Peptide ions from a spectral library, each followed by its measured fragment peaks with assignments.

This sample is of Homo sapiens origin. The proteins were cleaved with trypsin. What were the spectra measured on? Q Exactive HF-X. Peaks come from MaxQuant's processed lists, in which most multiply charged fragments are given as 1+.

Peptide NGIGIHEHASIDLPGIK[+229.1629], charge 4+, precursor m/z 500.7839
101.0712 ... 9
102.0552 ... 15 <E immonium>
110.0715 ... 100 <H immonium>
115.0868 ... 4
120.0811 ... 73
136.0762 ... 4
143.1183 ... 4
144.0772 ... 4 <a2>
146.0605 ... 6
155.0819 ... 13
155.0931 ... 4
172.0721 ... 18 <b2>
173.0927 ... 8
173.1503 ... 4
174.0555 ... 4
175.1195 ... 22
191.1183 ... 5
201.0875 ... 6
209.1043 ... 4
226.6635 ... 39
230.1710 ... 54 <tag ion>
231.1136 ... 4
240.6609 ... 29
248.1814 ... 5
249.0988 ... 4
249.1241 ... 6
255.1459 ... 6
266.1250 ... 12
272.1727 ... 28
285.1360 ... 5
285.1566 ... 10 <b3>
315.2605 ... 20
342.1786 ... 3 <b4>
343.2554 ... 49
365.1946 ... 4
376.2769 ... 61 <y1>
382.2205 ... 3
383.2057 ... 7
400.2316 ... 18
413.1942 ... 3
452.3199 ... 7
480.3147 ... 32
489.3614 ... 12 <y2>
524.2488 ... 4
537.2912 ... 25
546.3829 ... 39 <y3>
551.3523 ... 15
615.3875 ... 3
643.4359 ... 21 <y4>
645.3126 ... 4
652.4005 ... 6
680.3952 ... 31
684.3599 ... 10
827.4651 ... 10
898.5039 ... 3
960.4564 ... 4
961.4592 ... 6
1244.6068 ... 7 <b12>
1386.7419 ... 4
1660.8461 ... 4
1673.7848 ... 4
1687.8401 ... 6
1845.1665 ... 7
2000.2770 ... 13
Estimated confidence: 99%

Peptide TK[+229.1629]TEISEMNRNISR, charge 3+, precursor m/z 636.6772
101.0711 ... 3
102.0551 ... 7 <E immonium>
104.0530 ... 4 <M immonium>
112.0871 ... 5 <R-NH3 immonium>
116.0709 ... 3
136.0759 ... 4
155.1263 ... 3
156.1236 ... 3
158.0928 ... 4 <y1-NH3>
158.1364 ... 3
173.1498 ... 3
175.1194 ... 24 <y1>
176.1602 ... 3
186.1531 ... 2
188.1598 ... 2
230.1708 ... 35 <tag ion>
231.0981 ... 5
248.1812 ... 4
262.1516 ... 4 <y2>
271.6790 ... 2 <b3-H2O^2>
313.2446 ... 2
376.2764 ... 5
386.2609 ... 4
459.3137 ... 15 <b2>
489.2794 ... 5 <y4>
560.3617 ... 7 <b3>
645.3779 ... 3 <y5>
661.4092 ... 4 <a4>
689.4052 ... 19 <b4>
725.3647 ... 2 <y12^2>
742.3967 ... 5 <y6-NH3>
809.9442 ... 3
843.9969 ... 3
853.4548 ... 2
853.9470 ... 3
866.9462 ... 5
867.4363 ... 3
873.4374 ... 6 <y7-NH3>
890.4632 ... 9 <y7>
1002.4800 ... 4 <y8-NH3>
1046.5042 ... 3
1089.5129 ... 15 <y9-NH3>
1202.5974 ... 3 <y10-NH3>
1219.6226 ... 9 <y10>
1272.1810 ... 7
1392.7494 ... 3
1408.7634 ... 3
1432.6879 ... 3 <y12-NH3>
1533.7930 ... 6 <b11>
1708.8750 ... 5
1735.8828 ... 4
1750.8973 ... 29
1753.9061 ... 17
1844.1171 ... 8
1863.9969 ... 10
1889.9971 ... 11
1892.0826 ... 4
1908.0208 ... 100 <prec>
1921.0543 ... 2
2211.0896 ... 2
2230.0984 ... 2
2280.2812 ... 2
2369.2173 ... 2
2387.2356 ... 17
Estimated confidence: 99%

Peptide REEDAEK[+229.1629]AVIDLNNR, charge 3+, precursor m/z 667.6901
102.0552 ... 5 <E immonium>
110.0715 ... 11
112.0871 ... 11 <R-NH3 immonium>
115.0869 ... 5
136.0760 ... 5
155.1263 ... 4
157.1088 ... 7 <y1-H2O>
158.0928 ... 7 <y1-NH3>
173.1500 ... 10
175.1194 ... 36 <y1>
175.1567 ... 4
176.1601 ... 6
186.1535 ... 4
188.1602 ... 4
214.3770 ... 6
230.1709 ... 100 <tag ion>
241.1302 ... 7
248.1814 ... 6
265.1190 ... 4
272.1362 ... 7 <y2-NH3>
286.1518 ... 3 <b2>
288.2042 ... 4
330.2711 ... 5
376.2766 ... 87
386.1795 ... 4 <y3-NH3>
389.2516 ... 6
415.1945 ... 6 <b3>
458.2371 ... 3
499.2641 ... 4 <y4-NH3>
513.1954 ... 8 <b4-NH3>
516.2902 ... 52 <y4>
530.2219 ... 30 <b4>
539.3403 ... 40
631.3179 ... 5 <y5>
650.3730 ... 57
730.3016 ... 7 <b6>
843.4703 ... 4 <y7>
947.4534 ... 5
1087.5609 ... 11 <b7>
1130.6040 ... 8 <a8>
1141.5707 ... 5 <b8-NH3>
1158.5981 ... 18 <b8>
1177.5671 ... 3
1229.6760 ... 11 <a9>
1240.6447 ... 4 <b9-NH3>
1257.6674 ... 15 <b9>
1271.7665 ... 4 <y9>
1316.7283 ... 7
1329.6577 ... 10
1360.8773 ... 9
1370.7542 ... 8 <b10>
1469.7559 ... 12
1472.8510 ... 15
1486.7830 ... 52
1518.0023 ... 25
1713.9095 ... 4
1716.9237 ... 5
1782.9054 ... 5
1811.8983 ... 5
1826.9067 ... 11
1828.9137 ... 17
1844.9414 ... 52
1939.0234 ... 8
1985.0372 ... 28
Estimated confidence: 99%